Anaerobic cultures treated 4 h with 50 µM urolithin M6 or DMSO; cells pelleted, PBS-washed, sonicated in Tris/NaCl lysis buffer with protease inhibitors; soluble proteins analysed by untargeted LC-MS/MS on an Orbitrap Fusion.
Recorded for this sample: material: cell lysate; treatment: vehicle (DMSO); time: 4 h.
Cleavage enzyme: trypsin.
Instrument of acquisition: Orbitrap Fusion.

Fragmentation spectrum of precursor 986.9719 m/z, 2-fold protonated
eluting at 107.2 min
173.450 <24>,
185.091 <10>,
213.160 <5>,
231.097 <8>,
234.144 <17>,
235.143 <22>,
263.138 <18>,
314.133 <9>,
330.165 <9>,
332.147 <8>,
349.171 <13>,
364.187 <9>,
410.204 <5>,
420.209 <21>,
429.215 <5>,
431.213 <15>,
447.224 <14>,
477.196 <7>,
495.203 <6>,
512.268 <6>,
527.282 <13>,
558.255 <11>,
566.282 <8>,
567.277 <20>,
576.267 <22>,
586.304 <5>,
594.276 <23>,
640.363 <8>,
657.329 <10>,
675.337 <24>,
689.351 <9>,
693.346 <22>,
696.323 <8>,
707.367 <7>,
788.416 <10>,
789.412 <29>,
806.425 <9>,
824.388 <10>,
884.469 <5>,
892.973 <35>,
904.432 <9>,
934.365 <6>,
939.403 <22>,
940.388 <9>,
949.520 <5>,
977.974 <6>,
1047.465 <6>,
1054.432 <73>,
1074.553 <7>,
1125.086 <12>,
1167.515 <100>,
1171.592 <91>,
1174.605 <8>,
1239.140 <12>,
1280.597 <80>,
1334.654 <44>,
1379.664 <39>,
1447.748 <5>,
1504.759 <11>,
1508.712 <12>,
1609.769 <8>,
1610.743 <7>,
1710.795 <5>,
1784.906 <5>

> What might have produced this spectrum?
VYTTEVILDDQEFADSK [very high, 99%]

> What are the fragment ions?
1167.515 = y10+, 1280.597 = y11+, 1054.432 = y9+, 1379.664 = y12+, 675.337 = b6-H2O+, 594.276 = b5+, 939.403 = y8+, 235.143 = a2+, 693.346 = b6+, 576.267 = b5-H2O+, 420.209 = y4+, 567.277 = y5+, 263.138 = b2+, 234.144 = y2+, 431.213 = internal TTEV, 447.224 = b4-H2O+, 349.171 = y3+, 1508.712 = y13+, 824.388 = y7+, 788.416 = b7-H2O+, 330.165 = internal TEV, 364.187 = b3+, 806.425 = b7+, 1609.769 = y14+, 696.323 = y6+, 332.147 = y3-NH3+, 231.097 = internal TE, 566.282 = a5+, 977.974 = prec-H2O++, 213.160 = internal VI, 1710.795 = y15+